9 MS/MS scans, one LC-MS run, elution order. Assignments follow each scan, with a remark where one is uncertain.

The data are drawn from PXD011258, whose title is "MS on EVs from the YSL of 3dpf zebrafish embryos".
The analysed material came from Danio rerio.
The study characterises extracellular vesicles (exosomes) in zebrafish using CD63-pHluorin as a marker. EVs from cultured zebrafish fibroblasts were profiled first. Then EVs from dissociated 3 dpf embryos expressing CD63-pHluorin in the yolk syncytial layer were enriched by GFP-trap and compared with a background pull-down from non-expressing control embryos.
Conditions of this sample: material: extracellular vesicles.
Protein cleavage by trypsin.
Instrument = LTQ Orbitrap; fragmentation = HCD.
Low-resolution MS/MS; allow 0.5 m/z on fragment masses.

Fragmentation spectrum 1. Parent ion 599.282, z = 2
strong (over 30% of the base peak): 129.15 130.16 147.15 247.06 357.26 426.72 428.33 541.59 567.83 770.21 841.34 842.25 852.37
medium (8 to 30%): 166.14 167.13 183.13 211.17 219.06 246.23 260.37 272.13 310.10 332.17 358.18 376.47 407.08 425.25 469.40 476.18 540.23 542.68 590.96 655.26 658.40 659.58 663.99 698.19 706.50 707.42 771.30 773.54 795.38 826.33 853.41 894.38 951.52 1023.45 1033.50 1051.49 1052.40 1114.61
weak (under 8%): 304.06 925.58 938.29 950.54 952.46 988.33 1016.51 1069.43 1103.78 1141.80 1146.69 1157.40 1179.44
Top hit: none found

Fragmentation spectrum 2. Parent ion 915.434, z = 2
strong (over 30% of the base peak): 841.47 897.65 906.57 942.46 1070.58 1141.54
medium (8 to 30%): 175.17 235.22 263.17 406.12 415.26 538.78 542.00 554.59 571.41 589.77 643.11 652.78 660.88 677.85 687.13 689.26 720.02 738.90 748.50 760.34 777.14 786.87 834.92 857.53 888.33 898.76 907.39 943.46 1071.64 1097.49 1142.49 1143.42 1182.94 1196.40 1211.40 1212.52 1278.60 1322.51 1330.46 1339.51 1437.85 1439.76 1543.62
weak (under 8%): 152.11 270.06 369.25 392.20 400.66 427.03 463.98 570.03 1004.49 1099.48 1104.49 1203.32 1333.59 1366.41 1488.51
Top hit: (ac)-EYGC(cam)HAQTPQIQSIR
Probability correct: 80%
Interpreted peaks:
m/z 906.57: parent-H2O(2+)
m/z 841.47: y7
m/z 942.46: y8
m/z 1070.58: y9
m/z 1141.54: y10
m/z 175.17: y1
m/z 689.26: b5
m/z 1071.64: y9 iso1
m/z 748.50: y13(2+)
m/z 888.33: b7
m/z 943.46: y8 iso1
m/z 720.02: y12(2+)
m/z 1142.49: y10 iso1
m/z 760.34: b6
m/z 1278.60: y11
m/z 1196.40: b10-H2O
m/z 571.41: y10(2+)
m/z 392.20: b3
m/z 270.06: y2-H2O

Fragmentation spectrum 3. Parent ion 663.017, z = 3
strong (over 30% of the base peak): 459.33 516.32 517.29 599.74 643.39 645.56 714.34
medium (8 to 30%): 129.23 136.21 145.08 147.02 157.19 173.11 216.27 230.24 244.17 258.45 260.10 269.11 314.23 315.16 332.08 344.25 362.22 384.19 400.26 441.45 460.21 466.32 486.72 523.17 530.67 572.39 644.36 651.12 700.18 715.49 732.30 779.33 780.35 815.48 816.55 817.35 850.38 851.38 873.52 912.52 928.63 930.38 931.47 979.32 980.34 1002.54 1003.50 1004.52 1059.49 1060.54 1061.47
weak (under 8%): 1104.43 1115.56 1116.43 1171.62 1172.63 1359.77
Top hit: ATNSEK(cam)EIELTAALPSQK
Probability correct: 35%
Could also be: ATNSEKE(cam)IELTAALPSQK (prob. 25%); ATNSE(cam)KEIELTAALPSQK (prob. 10%)
The site of the modification is ambiguous.
Interpreted peaks (top candidate):
m/z 459.33: y4
m/z 643.39: y6
m/z 714.34: y7
m/z 815.48: y8
m/z 1059.49: b9
m/z 572.39: y5
m/z 460.21: y4 iso1
m/z 145.08: a2
m/z 644.36: y6 iso1
m/z 851.38: y15(2+)
m/z 173.11: b2
m/z 530.67: b9(2+)
m/z 715.49: y7 iso1
m/z 930.38: b8
m/z 230.24: y4(2+)
m/z 147.02: y1
m/z 928.63: y9
m/z 269.11: b3-H2O
m/z 931.47: b8 iso1
m/z 344.25: y3-H2O
m/z 362.22: y3
m/z 1172.63: b10

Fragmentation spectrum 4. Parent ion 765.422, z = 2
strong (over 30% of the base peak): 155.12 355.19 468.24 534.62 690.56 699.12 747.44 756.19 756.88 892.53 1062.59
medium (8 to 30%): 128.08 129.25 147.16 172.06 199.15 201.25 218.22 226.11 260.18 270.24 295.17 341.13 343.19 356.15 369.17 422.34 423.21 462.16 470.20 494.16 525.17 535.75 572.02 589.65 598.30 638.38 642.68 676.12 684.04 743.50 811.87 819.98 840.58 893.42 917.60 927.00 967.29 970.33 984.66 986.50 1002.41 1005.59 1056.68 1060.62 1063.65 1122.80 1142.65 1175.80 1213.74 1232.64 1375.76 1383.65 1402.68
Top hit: (+26)-KAEIGIAMGSGTAVAK
Probability correct: 80%
Interpreted peaks:
m/z 1062.59: y12
m/z 892.53: y10
m/z 756.88: parent-H2O(2+)
m/z 690.56: y8
m/z 468.24: b4
m/z 155.12: b1
m/z 355.19: b3
m/z 147.16: y1
m/z 638.38: b6
m/z 572.02: b12(2+)
m/z 1175.80: y13
m/z 1375.76: y15
m/z 1213.74: b13
m/z 1142.65: b12
m/z 218.22: y2
m/z 840.58: b8
m/z 1063.65: y12 iso1
m/z 1005.59: y11
m/z 984.66: b10
m/z 893.42: y10 iso1
m/z 1383.65: b15
m/z 226.11: b2
m/z 201.25: y2-NH3
m/z 356.15: b3 iso1

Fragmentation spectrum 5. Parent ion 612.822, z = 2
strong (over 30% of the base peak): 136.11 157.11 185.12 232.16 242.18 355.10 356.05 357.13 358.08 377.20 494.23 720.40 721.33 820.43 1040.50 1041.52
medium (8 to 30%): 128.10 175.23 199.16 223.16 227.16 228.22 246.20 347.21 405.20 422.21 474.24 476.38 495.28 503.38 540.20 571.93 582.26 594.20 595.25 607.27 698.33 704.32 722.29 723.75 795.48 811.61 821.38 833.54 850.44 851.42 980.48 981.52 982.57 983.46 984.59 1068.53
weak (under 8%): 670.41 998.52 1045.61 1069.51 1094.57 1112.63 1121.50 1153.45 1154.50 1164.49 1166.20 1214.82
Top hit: ALGYVNIFN(deam)GR
Probability correct: 99%
Interpreted peaks:
m/z 1040.50: y9
m/z 721.33: y6
m/z 157.11: a2 or y1-H2O
m/z 232.16: y2
m/z 820.43: y7
m/z 494.23: y4
m/z 1041.52: y9 iso1
m/z 136.11: Y immonium
m/z 242.18: b3
m/z 185.12: b2
m/z 377.20: a4
m/z 722.29: y6 iso1
m/z 607.27: y5
m/z 983.46: y8
m/z 347.21: y3
m/z 821.38: y7 iso1
m/z 175.23: y1
m/z 850.44: a8
m/z 405.20: b4
m/z 984.59: y8 iso1
m/z 704.32: y6-NH3
m/z 495.28: y4 iso1
m/z 1153.45: y10

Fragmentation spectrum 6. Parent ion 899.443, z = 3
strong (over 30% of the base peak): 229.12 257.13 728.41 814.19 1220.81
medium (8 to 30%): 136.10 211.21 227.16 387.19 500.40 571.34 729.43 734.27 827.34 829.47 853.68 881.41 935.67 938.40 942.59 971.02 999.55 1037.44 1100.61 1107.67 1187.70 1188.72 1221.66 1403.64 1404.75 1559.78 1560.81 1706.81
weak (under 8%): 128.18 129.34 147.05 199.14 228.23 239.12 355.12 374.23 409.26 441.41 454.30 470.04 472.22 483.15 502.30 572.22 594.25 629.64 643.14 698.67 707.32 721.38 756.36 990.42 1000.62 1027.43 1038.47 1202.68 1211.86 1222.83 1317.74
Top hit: (+26)-ETPEC(cam)LAYFGVSESTGLTPEQVKK
Probability correct: 90%
Interpreted peaks:
m/z 1220.81: y22(2+)
m/z 229.12: a2
m/z 257.13: b2
m/z 814.19: y22(3+)
m/z 728.41: y6
m/z 999.55: y9
m/z 1403.64: y13
m/z 971.02: y18(2+)
m/z 829.47: y7
m/z 1107.67: y20(2+)
m/z 1187.70: y11
m/z 500.40: y9(2+)
m/z 1404.75: y13 iso1
m/z 1100.61: y10
m/z 827.34: b7
m/z 729.43: y6 iso1
m/z 1559.78: y15
m/z 1188.72: y11 iso1
m/z 935.67: y17(2+)
m/z 136.10: Y immonium
m/z 1706.81: y16
m/z 1560.81: y15 iso1
m/z 942.59: y8
m/z 1027.43: y19(2+)
m/z 756.36: b6
m/z 990.42: b8
m/z 1202.68: b22-H2O(2+)
m/z 502.30: y4
m/z 594.25: y11(2+)
m/z 374.23: y3
m/z 147.05: y1
m/z 643.14: b5
m/z 239.12: b2-H2O
m/z 483.15: b4
m/z 128.18: a1
m/z 1000.62: y9 iso1

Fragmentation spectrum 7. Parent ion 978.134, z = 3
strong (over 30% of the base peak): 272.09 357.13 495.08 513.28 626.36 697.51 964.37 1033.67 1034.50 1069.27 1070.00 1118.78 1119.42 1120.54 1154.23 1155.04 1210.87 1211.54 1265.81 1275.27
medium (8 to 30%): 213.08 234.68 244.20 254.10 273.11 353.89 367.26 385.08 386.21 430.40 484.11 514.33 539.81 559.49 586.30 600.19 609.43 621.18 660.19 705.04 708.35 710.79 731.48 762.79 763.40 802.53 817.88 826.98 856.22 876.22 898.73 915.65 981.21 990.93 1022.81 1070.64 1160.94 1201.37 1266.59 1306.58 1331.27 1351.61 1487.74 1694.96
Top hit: (ac)-NDLQLAVASESENLSDAEERC(cam)EGLIK
Probability correct: 30%
Interpreted peaks:
m/z 1033.67: y18(2+)
m/z 1069.27: y19(2+)
m/z 1154.23: y21(2+)
m/z 272.09: b2
m/z 513.28: b4
m/z 1210.87: y22(2+)
m/z 697.51: b6
m/z 626.36: b5
m/z 1118.78: y20(2+)
m/z 1265.81: y23-H2O(2+)
m/z 357.13: a3
m/z 254.10: b2-H2O
m/z 817.88: y14(2+)
m/z 385.08: b3
m/z 981.21: y17-H2O(2+)
m/z 856.22: b16-H2O(2+)
m/z 609.43: b5-NH3
m/z 1331.27: y24(2+)
m/z 367.26: b3-H2O
m/z 244.20: a2
m/z 559.49: y5
m/z 430.40: y4

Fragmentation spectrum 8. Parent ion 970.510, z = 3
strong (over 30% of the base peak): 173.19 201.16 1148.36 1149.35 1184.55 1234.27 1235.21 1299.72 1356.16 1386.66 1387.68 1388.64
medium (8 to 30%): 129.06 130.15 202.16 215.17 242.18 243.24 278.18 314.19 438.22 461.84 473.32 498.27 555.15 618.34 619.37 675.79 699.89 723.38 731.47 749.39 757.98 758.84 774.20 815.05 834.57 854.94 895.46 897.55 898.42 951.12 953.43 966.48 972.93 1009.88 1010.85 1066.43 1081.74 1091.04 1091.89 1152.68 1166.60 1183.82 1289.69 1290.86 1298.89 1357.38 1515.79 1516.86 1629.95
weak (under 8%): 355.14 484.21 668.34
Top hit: SLIETANYNYIIKPSDS(fo)GALIAEATVK
Probability correct: 60%
Could also be: SLIETANYNYIIKPS(fo)DSGALIAEATVK (prob. 25%)
The site of the modification is ambiguous.
Interpreted peaks (top candidate):
m/z 201.16: b2
m/z 173.19: a2
m/z 1386.66: y14
m/z 1234.27: y23(2+)
m/z 1148.36: y21(2+)
m/z 1184.55: y12-H2O
m/z 1298.89: y24(2+)
m/z 757.98: y15(2+)
m/z 1009.88: y19(2+)
m/z 1289.69: y13
m/z 1183.82: y22(2+)
m/z 129.06: y1-H2O
m/z 1152.68: b10-NH3
m/z 314.19: b3
m/z 731.47: y7
m/z 618.34: y6
m/z 897.55: y9-H2O
m/z 1091.04: y20(2+)
m/z 854.94: b15(2+)

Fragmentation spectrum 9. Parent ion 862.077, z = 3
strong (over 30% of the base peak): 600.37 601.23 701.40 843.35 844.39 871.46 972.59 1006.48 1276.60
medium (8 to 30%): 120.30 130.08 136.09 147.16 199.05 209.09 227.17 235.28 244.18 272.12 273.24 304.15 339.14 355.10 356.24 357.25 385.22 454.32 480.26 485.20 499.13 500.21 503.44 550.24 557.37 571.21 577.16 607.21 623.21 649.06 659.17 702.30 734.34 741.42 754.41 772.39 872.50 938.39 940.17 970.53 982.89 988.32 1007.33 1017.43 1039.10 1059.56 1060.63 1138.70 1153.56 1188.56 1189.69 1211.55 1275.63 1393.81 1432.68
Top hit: (ac)-ETPEC(cam)LAYFGVSESTGLTPEQVK
Probability correct: 85%
Interpreted peaks:
m/z 600.37: y5
m/z 871.46: y8
m/z 701.40: y6
m/z 601.23: y5 iso1
m/z 843.35: b7
m/z 972.59: y9
m/z 1006.48: b8
m/z 1059.56: y10
m/z 872.50: y8 iso1
m/z 136.09: Y immonium
m/z 1275.63: y12
m/z 1007.33: b8 iso1
m/z 1060.63: y10 iso1
m/z 1188.56: y11
m/z 772.39: b6
m/z 659.17: b5
m/z 754.41: b13-H2O(2+) or b6-H2O
m/z 273.24: b2
m/z 1189.69: y11 iso1
m/z 147.16: y1
m/z 988.32: b8-H2O
m/z 130.08: y1-NH3
m/z 1153.56: b9
m/z 499.13: b4